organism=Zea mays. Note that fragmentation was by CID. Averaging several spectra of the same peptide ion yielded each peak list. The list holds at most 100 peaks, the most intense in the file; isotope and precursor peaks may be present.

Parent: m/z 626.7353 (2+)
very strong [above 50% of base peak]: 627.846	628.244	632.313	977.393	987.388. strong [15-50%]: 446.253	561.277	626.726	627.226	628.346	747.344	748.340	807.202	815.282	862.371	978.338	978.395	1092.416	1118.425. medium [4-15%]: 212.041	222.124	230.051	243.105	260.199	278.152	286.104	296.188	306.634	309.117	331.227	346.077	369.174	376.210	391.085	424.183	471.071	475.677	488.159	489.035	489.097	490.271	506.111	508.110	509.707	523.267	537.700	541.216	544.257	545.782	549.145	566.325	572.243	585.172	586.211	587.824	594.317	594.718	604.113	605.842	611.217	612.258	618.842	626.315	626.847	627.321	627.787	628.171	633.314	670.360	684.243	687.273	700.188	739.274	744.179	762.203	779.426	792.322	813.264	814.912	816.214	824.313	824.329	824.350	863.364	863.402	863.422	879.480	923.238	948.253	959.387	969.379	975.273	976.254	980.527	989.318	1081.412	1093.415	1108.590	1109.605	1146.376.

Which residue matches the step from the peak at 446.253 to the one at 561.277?
With a residue mass of 115.027, aspartate (D) matches the gap of 115.024.

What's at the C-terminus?
Lysine (K).

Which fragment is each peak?
260.20 is y(2); 331.23 is y(3); 446.25 is y(4); 561.28 is y(5); 632.31 is y(6); 747.34 is y(7); 862.37 is y(8); 977.39 is y(9); 1092.42 is y(10); 391.09 is b(3); 506.11 is b(4); 807.20 is b(7); 544.26 is y(5)-NH3; 959.39 is y(9)-H2O; 537.70 is y(10)-H2O^2; 626.73 is p^2; 346.08 is int(DDD); 627.23 is p^2+i; 633.31 is y(6)+i; 748.34 is y(7)+i; 863.36 is y(8)+i; 978.40 is y(9)+i; 1093.42 is y(10)+i

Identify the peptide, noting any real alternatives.
C(+57.02)DDDDADDALK (0.99)